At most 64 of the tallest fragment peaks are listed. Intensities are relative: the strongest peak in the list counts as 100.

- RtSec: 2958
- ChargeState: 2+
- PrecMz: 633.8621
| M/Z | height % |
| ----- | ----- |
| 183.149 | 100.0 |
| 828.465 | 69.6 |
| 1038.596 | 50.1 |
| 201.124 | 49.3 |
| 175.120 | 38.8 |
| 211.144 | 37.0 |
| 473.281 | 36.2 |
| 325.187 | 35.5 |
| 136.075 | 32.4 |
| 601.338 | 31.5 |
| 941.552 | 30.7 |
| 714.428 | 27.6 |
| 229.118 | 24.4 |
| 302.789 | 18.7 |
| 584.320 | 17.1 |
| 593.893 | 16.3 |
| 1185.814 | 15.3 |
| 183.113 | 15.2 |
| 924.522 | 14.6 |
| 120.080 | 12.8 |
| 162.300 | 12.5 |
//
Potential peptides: {"VEPLNLQGLQR": 0.99}
Monoisotopic mass: 1265.7092 Da
Intensity explained: 82%
Cleavages seen: 8 of 10
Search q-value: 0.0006
Species: Planoprotostelium fungivorum
Marked peaks:
183.149  internal-PL-CO
828.465  y7
1038.596  y9
201.124  a2
175.120  y1
211.144  internal-PL
473.281  y4
325.187  internal-PLN
601.338  y5
941.552  y8
714.428  y6
229.118  b2
584.320  y10++
924.522  y8-NH3

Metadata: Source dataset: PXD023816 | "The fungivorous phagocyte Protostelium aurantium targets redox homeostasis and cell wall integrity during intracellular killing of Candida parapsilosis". Species in the dataset: Lodderomyces parapsilosis and Planoprotostelium fungivorum. Conditions of this sample: material: amoeba trophozoite cytoplasmic granules; medium: 2 mM phosphate buffer with Candida parapsilosis as food; extract: 2% acetic acid extract of membrane pellet, 10 kDa concentrated. Digestion: trypsin. Run on Q Exactive HF.